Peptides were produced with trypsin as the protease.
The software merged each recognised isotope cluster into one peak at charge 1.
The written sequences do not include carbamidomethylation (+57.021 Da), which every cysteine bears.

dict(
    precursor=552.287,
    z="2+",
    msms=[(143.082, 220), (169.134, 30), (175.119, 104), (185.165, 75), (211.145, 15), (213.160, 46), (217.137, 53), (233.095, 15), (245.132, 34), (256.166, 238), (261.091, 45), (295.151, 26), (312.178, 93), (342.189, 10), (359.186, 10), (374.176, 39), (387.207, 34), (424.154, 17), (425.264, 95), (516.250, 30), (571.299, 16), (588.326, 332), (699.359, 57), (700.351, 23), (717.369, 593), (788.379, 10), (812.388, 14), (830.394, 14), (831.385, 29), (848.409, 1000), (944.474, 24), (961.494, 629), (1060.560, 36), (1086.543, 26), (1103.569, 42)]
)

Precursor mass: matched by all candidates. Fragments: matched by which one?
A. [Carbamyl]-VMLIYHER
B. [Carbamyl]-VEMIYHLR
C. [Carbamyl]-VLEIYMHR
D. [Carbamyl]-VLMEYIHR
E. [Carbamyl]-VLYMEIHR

D, that is, [Carbamyl]-VLMEYIHR.

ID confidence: high
Fragment ions: 175.119 is y1, 312.178 is y2, 425.264 is y3, 588.326 is y4, 717.369 is y5, 359.186 is y5++, 848.409 is y6, 961.494 is y7, 143.082 is b1, 256.166 is b2, 387.207 is b3, 516.250 is b4, 295.151 is y2-NH3, 571.299 is y4-NH3, 699.359 is y5-H2O, 830.394 is y6-H2O, 831.385 is y6-NH3, 944.474 is y7-NH3, 1103.569 is parent, 217.137 is int(LM-CO), 233.095 is int(ME-CO), 245.132 is int(LM), 261.091 is int(ME), 374.176 is int(LME), 424.154 is int(MEY)